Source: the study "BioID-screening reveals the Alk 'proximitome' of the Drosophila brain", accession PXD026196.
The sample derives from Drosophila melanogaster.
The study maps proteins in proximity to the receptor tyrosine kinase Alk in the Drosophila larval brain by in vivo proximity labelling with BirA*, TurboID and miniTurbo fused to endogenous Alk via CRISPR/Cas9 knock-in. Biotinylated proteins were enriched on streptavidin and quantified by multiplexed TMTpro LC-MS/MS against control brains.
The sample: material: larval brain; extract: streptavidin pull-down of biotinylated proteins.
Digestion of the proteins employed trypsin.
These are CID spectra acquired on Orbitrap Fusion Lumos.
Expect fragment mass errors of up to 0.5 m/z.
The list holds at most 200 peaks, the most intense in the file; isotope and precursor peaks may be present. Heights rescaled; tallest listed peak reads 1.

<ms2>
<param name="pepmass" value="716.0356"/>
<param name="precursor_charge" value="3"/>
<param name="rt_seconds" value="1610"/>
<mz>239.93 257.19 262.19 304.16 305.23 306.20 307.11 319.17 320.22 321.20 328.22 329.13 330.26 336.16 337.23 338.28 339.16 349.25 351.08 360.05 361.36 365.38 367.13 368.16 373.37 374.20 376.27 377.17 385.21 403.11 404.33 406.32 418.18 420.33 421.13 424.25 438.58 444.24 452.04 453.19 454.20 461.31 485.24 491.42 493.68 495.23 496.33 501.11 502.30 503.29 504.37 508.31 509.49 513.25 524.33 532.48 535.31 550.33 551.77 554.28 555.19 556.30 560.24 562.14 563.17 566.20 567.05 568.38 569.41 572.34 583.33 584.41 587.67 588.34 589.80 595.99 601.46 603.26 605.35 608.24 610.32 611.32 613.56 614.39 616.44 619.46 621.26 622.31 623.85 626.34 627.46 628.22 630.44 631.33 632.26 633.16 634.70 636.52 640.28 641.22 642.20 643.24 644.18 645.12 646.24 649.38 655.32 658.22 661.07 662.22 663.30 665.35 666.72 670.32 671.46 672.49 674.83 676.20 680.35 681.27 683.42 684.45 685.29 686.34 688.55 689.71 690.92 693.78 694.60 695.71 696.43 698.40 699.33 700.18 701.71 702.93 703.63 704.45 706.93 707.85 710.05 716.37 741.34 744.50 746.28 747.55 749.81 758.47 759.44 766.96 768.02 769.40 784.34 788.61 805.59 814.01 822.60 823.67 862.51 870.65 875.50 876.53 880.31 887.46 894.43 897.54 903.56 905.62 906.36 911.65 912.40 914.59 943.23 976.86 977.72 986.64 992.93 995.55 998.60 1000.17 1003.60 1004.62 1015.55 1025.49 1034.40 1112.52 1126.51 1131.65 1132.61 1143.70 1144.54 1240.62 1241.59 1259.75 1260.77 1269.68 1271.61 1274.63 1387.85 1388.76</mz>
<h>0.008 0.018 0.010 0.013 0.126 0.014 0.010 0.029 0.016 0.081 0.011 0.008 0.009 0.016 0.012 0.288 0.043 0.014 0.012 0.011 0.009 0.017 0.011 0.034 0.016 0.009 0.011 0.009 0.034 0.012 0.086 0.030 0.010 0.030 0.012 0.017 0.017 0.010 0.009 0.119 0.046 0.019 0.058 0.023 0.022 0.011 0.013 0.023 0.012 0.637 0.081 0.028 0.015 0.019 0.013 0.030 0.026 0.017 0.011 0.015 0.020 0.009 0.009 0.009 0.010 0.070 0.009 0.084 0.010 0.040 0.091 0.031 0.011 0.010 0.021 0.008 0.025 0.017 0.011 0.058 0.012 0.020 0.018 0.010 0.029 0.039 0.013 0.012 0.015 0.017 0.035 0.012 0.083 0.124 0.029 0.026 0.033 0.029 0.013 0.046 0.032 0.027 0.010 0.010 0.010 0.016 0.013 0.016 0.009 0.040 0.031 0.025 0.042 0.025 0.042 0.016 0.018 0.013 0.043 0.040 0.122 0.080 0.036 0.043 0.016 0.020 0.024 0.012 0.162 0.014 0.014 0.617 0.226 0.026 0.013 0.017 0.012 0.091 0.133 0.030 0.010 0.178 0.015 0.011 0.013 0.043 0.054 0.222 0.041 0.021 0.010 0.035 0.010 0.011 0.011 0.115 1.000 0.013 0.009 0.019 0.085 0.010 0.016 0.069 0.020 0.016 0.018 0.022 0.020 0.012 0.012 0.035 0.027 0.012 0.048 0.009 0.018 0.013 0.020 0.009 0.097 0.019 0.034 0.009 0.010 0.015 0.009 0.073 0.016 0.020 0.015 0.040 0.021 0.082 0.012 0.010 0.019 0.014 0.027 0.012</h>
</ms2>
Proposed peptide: [TMTpro]-VSQQQQQQQQQPSGSR - 99%
Modifications: a TMTpro tag on the N-terminus | Elemental formula: C80[13C]7H145N29[15N]2O32 | Share of listed intensity explained: 39% | Cleavages seen: 13 of 15 | Protein match: Partner of Y14 and mago (Pym, P82804) | Taxon: Drosophila melanogaster | Neutral mass: 2145.085 Da
Identified fragments: y3 +GSR = 319.17, y4 +S = 406.32, y5 +P = 503.29, y6 +Q = 631.33, y8 +QQ = 887.46, y9 +Q = 1015.55, y9^2+ = 508.31, y10 +Q = 1143.70, y10^2+ = 572.34, y11^2+ +Q = 636.52, b1 +[TMTpro]-V = 404.33, b2 +S = 491.42, b3 +Q = 619.46, b4 +Q = 747.55, b5 +Q = 875.50, b6 +Q = 1003.60, b7 +Q = 1131.65, b8 +Q = 1259.75, b8^2+ = 630.44, b9 +Q = 1387.85, b9^2+ = 694.60, b10^2+ +Q = 758.47, b11^2+ +Q = 822.60, b13^2+ +PS = 914.59, y5-H2O = 485.24, b3-H2O = 601.46, y5 13C = 504.37, y6 13C = 632.26, b5 13C = 876.53, b6 13C = 1004.62, b7 13C = 1132.61, y10 13C = 1144.54, b8 13C = 1260.77, b9 13C = 1388.76